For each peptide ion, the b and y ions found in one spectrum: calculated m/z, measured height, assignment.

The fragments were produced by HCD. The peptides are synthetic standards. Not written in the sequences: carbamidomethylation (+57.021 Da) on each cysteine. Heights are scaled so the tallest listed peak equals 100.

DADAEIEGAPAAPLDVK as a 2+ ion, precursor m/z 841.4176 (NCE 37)
147.113	9	y1
187.071	47	b2
246.181	19	y2
302.098	71	b3
361.208	17	y3
373.135	31	b4
405.740	1	y8^2
474.292	5	y4
502.178	27	b5
571.345	100	y5
615.262	4	b6
642.382	22	y6
713.419	4	y7
744.305	1	b7
801.326	1	b8
810.472	47	y8
881.509	5	y9
938.531	14	y10
1067.573	9	y11
1180.657	5	y12
1309.700	1	y13

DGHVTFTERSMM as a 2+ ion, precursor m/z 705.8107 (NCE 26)
150.058	7	y1
281.099	2	y2
310.115	73	b3
409.183	55	b4
510.231	17	b5
522.249	6	b9^2
524.232	5	y4
565.765	16	b10^2
619.786	34	y10^2
631.285	25	b11^2
648.297	20	y11^2
653.275	8	y5
657.299	6	b6
754.322	18	y6
758.347	2	b7
901.391	31	y7
1002.438	100	y8
1101.507	33	y9
1130.522	2	b10

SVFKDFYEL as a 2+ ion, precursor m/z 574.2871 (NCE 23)
132.102	54	y1
187.108	48	b2
261.145	8	y2
481.237	5	y7^2
508.740	15	b8^2
724.366	17	b6
814.398	11	y6
887.430	46	b7
961.467	100	y7
1016.472	69	b8

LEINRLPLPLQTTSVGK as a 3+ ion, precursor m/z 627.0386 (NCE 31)
147.113	4	y1
204.134	17	y2
243.134	39	b2
303.203	8	y3
313.685	8	b5^2
370.227	16	b6^2
390.235	12	y4
418.753	31	b7^2
465.766	60	y9^2
475.295	8	b8^2
491.282	12	y5
523.821	12	b9^2
592.330	37	y6
626.362	27	b5
627.377	20	y12^2
705.427	4	y13^2
720.389	47	y7
739.446	37	b6
762.449	14	y14^2
818.991	69	y15^2
833.473	25	y8
836.499	18	b7
883.512	15	y16^2
930.525	86	y9
949.583	100	b8
1043.609	5	y10
1046.636	2	b9
1140.662	6	y11
1159.720	6	b10

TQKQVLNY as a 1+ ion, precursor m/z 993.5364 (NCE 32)
230.114	50	b2
296.124	6	y2
358.208	28	b3
409.208	3	y3
486.267	100	b4
585.336	62	b5
636.335	4	y5
698.420	34	b6
764.430	28	y6
812.462	7	b7

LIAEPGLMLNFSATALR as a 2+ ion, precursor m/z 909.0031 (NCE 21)
227.175	10	b2
298.213	9	b3
427.255	28	b4
694.413	10	b7
695.879	100	y13^2
760.401	15	y14^2
765.425	7	y7
795.919	11	y15^2
825.454	12	b8
879.468	13	y8
938.538	8	b9
992.552	17	y9
1123.593	11	y10
1390.751	66	y13